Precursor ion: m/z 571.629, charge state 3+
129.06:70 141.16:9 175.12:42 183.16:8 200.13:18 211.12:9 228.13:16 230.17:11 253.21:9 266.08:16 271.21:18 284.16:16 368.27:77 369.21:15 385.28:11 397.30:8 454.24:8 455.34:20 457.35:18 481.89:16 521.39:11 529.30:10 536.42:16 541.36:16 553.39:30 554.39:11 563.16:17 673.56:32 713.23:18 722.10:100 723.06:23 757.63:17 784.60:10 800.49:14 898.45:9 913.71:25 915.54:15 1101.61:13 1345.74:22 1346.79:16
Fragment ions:
m/z 457.35: y4
m/z 800.49: y7 +NND
m/z 915.54: y8 +D
m/z 1101.61: y10 +SV
m/z 1345.74: y12 +PF
m/z 673.56: y12^2
m/z 722.10: y13^2 +P
m/z 481.89: y13^3
m/z 757.63: y14^2 +A
m/z 200.13: b2 +AK
m/z 271.21: b3 +A
m/z 368.27: b4 +P
m/z 129.06: y1-H2O
m/z 898.45: y8-NH3
m/z 183.16: b2-NH3
m/z 253.21: b3-H2O
m/z 369.21: b4 iso1
m/z 1346.79: y12 iso1
Putative peptide: AKAPPFSVDNNDGRPK, 0.90
Modified residues: none
Formula: C74H117N23O24
Calculated mass: 1711.8642 Da
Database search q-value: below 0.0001

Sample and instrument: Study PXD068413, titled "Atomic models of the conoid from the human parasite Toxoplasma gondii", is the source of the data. The sample analysed here came from Toxoplasma gondii. Enzyme used for proteolysis: trypsin. Which instrument? Orbitrap Eclipse. Fragment tolerance: 0.5 m/z.